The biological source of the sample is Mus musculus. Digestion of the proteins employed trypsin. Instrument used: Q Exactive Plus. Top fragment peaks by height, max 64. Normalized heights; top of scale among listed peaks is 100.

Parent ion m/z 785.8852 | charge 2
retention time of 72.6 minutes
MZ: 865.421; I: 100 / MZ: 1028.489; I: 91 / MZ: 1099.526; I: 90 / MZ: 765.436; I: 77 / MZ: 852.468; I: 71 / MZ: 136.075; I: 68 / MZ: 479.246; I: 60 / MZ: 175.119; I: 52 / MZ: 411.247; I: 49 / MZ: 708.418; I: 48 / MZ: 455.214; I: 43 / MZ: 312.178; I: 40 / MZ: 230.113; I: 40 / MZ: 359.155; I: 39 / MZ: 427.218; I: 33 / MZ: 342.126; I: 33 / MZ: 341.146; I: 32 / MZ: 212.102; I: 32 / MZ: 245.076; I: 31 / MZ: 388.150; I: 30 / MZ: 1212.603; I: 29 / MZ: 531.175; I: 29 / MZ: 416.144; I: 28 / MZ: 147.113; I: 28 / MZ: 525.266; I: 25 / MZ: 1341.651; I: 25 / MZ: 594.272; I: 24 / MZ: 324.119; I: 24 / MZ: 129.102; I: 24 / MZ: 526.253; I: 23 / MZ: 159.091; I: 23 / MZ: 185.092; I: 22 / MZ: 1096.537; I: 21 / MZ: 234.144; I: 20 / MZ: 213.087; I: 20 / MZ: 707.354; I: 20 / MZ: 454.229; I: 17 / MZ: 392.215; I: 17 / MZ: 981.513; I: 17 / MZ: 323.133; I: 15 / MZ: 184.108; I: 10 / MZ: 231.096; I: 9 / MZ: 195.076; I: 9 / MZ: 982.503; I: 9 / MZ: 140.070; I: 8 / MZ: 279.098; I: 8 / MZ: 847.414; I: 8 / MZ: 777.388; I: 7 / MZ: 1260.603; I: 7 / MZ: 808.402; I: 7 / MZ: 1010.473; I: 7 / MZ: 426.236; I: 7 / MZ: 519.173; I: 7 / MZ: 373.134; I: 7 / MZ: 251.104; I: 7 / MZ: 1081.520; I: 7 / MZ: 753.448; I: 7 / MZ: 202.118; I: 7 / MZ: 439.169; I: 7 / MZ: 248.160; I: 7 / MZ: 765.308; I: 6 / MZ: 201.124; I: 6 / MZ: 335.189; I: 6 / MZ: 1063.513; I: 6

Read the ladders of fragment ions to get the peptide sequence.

Precursor m/z 785.8852 at 2+ works out to 1569.756 Da neutral mass.

Reading the y ions from the C-terminus, with water plus a proton (19.018) as the start:
y1 147.113: +128.095 = K
y2 248.160: +101.047 = T
y3 335.189: +87.029 = S
y4 392.215: +57.026 = G
y5 479.246: +87.031 = S
y6 594.272: +115.026 = D
y7 707.354: +113.082 = L/I
y8 808.402: +101.048 = T
y9 865.421: +57.019 = G
y10 1028.489: +163.068 = Y
y11 1099.526: +71.037 = A
y12 1212.603: +113.077 = L/I
y13 1341.651: +129.048 = E
From the last y ion up to MH+: 229.11 = tentatively Q + T, order unknown

Series: b; read from: N-terminus; start: a proton (1.007):
b2 230.113: +229.106 = tentatively Q + T, order unknown
b3 359.155: +129.042 = E

The steps fix <229.106>ELAYGTLDSGSTK, where a mass stands for residues that they leave open. I and L are not distinguished.

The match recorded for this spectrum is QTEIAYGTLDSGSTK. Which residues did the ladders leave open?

229.106 = QT (calculated 229.106)
The whole peptide comes to 1569.752 Da, against 1569.756 measured.

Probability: 99%
Annotated peaks:
| m/z | ion |
|---|---|
| 129.102 | y1-H2O |
| 136.075 | Imm-Y |
| 147.113 | y1 |
| 202.118 | a2 |
| 212.102 | b2-H2O |
| 213.087 | b2-NH3 |
| 230.113 | b2 |
| 231.096 | int. TE |
| 248.160 | y2 |
| 335.189 | y3 |
| 341.146 | b3-H2O |
| 342.126 | b3-NH3 |
| 359.155 | b3 |
| 392.215 | y4 |
| 454.229 | b4-H2O |
| 455.214 | b4-NH3 |
| 479.246 | y5 |
| 525.266 | b5-H2O |
| 526.253 | b5-NH3 |
| 594.272 | y6 |
| 707.354 | y7 |
| 808.402 | y8 |
| 847.414 | y9-H2O |
| 865.421 | y9 |
| 1010.473 | y10-H2O |
| 1028.489 | y10 |
| 1081.520 | y11-H2O |
| 1099.526 | y11 |
| 1212.603 | y12 |
| 1341.651 | y13 |